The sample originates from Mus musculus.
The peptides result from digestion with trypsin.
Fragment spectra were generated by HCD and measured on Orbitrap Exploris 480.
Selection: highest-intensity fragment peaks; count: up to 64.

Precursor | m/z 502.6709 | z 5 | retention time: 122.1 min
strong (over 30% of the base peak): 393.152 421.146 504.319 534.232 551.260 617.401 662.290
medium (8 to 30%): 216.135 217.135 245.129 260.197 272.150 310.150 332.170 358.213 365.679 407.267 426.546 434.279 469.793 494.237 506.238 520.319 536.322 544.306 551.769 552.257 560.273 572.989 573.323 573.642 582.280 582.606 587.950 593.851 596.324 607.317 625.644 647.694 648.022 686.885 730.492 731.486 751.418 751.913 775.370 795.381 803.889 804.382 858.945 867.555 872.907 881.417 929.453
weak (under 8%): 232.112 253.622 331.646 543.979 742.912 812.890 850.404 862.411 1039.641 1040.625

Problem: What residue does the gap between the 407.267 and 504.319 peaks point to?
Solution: Gap of 97.052 observed, consistent with residue mass 97.053 for proline (P).

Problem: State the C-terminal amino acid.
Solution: That is lysine (K).

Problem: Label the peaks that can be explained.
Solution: 216.135 (int(SK)) | 217.135 (int(PF-CO)) | 245.129 (int(PF)) | 260.197 (y2) | 310.150 (int(TAH)) | 331.646 (b6-H2O^2) | 358.213 (int(IPF)) | 407.267 (y3) | 421.146 (b4-H2O) | 434.279 (y7^2) | 469.793 (y8^2) | 494.237 (int(DHLQ)) | 504.319 (y4) | 506.238 (int(WFTA)) | 520.319 (y9^2) | 534.232 (b5-H2O) | 543.979 (y13^3) | 560.273 (b10-H2O^2) | 572.989 (y14^3) | 573.323 (y14^3 M+1) | 593.851 (y10^2) | 617.401 (y5) | 662.290 (b6-H2O) | 686.885 (y11^2) | 730.492 (y6) | 742.912 (y12-NH3^2) | 751.418 (y12^2) | 751.913 (y12^2 M+1) | 775.370 (b7-H2O) | 812.890 (b14-H2O^2) | 862.411 (b8-H2O) | 867.555 (y7) | 881.417 (b15-H2O^2) | 1039.641 (y9)

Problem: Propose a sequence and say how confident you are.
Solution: EGDHLQISKEWFTAHIIPFLK
Assignment confidence: near certain

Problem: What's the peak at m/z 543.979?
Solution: m/z 543.979, ion y13^3, the last 13 residues (KEWFTAHIIPFLK), charge 3+.

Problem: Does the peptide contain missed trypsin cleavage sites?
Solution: Number missed: 1, directly after K9.

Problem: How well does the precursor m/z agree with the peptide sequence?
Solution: m/z (calc) = 502.6706; error = +0.6 ppm.

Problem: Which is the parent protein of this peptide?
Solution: Palmitoyl-protein thioesterase 1 (Ppt1, O88531), residues 286 to 306.